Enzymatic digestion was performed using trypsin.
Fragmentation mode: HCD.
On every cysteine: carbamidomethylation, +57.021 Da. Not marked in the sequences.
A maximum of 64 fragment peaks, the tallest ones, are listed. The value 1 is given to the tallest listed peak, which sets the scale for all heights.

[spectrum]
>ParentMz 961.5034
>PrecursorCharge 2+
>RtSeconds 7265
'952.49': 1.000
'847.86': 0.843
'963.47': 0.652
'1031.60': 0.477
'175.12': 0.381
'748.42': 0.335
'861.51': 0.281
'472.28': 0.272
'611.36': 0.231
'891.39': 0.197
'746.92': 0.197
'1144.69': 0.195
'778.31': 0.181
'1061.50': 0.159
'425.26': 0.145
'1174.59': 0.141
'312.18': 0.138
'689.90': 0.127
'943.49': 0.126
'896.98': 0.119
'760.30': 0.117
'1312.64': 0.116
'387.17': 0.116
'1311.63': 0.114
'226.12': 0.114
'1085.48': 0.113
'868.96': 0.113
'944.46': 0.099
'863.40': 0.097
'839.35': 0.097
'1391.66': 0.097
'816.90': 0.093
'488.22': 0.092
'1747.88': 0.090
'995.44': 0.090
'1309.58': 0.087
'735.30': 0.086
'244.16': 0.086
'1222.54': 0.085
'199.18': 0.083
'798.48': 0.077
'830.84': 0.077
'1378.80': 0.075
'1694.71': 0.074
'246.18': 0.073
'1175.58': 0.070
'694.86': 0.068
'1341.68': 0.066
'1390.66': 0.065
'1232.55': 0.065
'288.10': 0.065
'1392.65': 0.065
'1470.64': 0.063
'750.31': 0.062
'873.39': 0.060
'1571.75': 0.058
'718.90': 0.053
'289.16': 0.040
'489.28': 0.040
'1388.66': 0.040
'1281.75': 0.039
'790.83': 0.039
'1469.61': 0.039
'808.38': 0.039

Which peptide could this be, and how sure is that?
EGGGEGGPHLAVLHSVLHR (99%)

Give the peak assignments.
952.49 precursor-H2O++ | 1031.60 y9 | 175.12 y1 | 748.42 y6 | 861.51 y7 | 611.36 y5 | 891.39 b10 | 746.92 y14++ | 1144.69 y10 | 778.31 b9 | 1061.50 b12 | 425.26 y3 | 1174.59 b13 | 312.18 y2 | 689.90 y12++ | 896.98 y18++ | 760.30 b9-H2O | 1312.64 b14 isotope | 1311.63 b14 | 863.40 a10 | 1747.88 b18 | 1378.80 y12 | 750.31 a9 | 873.39 b10-H2O | 1281.75 y11

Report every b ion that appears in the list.
b9, b10, b12, b13, b14 and b18.

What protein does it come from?
Integrator complex subunit 5 (INTS5, Q6P9B9), residues 976 to 994.

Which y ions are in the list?
y1, y2, y3, y5, y6, y7, y9, y10, y11, y12, y14 and y18.